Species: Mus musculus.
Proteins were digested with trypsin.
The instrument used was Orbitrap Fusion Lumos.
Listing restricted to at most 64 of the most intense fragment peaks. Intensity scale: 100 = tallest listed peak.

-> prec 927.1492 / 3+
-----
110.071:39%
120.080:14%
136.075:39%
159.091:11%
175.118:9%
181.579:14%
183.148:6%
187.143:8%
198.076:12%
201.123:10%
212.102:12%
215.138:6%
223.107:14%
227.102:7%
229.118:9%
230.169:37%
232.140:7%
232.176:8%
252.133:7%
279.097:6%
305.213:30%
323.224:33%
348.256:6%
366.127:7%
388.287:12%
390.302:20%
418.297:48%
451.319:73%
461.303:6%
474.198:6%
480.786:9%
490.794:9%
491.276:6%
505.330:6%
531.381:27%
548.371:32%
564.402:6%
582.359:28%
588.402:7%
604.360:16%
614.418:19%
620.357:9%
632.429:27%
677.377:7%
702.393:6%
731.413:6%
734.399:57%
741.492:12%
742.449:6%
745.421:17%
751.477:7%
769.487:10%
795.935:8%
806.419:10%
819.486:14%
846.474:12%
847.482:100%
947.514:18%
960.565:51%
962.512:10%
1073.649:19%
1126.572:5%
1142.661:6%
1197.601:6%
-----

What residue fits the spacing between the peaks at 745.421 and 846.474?
Gap: 101.053 | Match: threonine (T) | Residue mass: 101.048

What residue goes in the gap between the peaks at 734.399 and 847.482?
The residue mass of leucine or isoleucine (L/I) is 113.084, which matches the gap of 113.083.

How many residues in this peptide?
Peptide length = 20 residues.

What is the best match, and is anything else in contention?
[TMTpro]-LSDGGLLLSYDGSSYTTYMK[TMTpro] (99%)

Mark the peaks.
{"136.075": "imm. Y", "201.123": "internal LS", "279.097": "internal YD", "305.213": "intact tag", "366.127": "internal SYD", "390.302": "a1", "418.297": "b1", "451.319": "y1", "505.330": "b2", "582.359": "y2", "620.357": "b3", "677.377": "b4", "734.399": "b5", "745.421": "y3", "819.486": "a6", "846.474": "y4", "847.482": "b6", "947.514": "y5", "960.565": "b7", "1073.649": "b8", "1142.661": "b9-H2O", "1197.601": "y7"}

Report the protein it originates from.
Acetyl-CoA carboxylase 1 (Acaca, Q5SWU9), residues 708 to 727.

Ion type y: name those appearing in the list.
y1, y2, y3, y4, y5 and y7.

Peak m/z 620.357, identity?
The annotation at m/z 620.357 is b3, which stands for the first 3 residues (LSD), charge 1+.

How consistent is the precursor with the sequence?
Calc. m/z 927.1500, error -0.9 ppm.